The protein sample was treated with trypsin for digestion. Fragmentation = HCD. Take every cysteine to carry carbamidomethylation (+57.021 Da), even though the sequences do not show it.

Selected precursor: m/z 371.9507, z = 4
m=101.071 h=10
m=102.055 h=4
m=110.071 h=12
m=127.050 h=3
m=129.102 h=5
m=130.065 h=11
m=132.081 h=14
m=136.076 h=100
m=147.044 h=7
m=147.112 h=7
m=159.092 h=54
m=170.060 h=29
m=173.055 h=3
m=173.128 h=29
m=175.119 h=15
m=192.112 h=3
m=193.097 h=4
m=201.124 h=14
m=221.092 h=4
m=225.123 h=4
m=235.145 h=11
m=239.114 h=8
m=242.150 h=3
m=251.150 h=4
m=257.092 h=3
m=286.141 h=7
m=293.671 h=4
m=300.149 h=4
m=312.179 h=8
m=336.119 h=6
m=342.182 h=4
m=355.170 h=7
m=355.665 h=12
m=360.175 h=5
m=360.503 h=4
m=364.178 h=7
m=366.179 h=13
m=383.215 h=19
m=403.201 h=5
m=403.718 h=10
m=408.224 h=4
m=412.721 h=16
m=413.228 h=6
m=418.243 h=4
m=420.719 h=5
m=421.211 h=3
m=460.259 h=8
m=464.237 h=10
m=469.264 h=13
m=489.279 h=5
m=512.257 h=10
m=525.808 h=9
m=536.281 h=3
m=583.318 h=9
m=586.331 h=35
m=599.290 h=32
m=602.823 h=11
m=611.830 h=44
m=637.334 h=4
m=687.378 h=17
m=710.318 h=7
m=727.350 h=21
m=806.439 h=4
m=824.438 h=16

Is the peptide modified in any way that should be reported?
No reportable modification.

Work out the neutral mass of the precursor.
1483.774 Da, obtained as 4 × (m/z − 1.00728).

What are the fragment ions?
175.119 y_1 +R | 418.243 y_3 +KD | 489.279 y_4 +A | 586.331 y_5 +P | 293.671 y_5++ | 687.378 y_6 +T | 824.438 y_7 +H | 412.721 y_7++ | 469.264 y_8++ +I | 525.808 y_9++ +I | 583.318 y_10++ +D | 611.830 y_11++ +G | 408.224 y_11+++ | 403.718 y_7-H2O++ | 460.259 y_8-H2O++ | 602.823 y_11-H2O++ | 235.145 a_2 | 173.055 GD internal | 193.097 YG-CO internal | 221.092 YG internal | 239.114 HT internal | 251.150 IH internal | 286.141 GDI internal | 336.119 YGD internal | 110.071 immonium H | 136.076 immonium Y

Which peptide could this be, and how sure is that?
VYGDIIHTPAKDR
Conf.: 99%

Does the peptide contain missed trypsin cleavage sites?
The chain stayed uncut after K11, which makes 1.

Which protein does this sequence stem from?
Succinate-semialdehyde dehydrogenase, mitochondrial (ALDH5A1, P51649), residues 174 to 186.

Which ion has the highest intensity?
The identity of the m/z 136.076 peak is immonium Y: the immonium ion of tyrosine.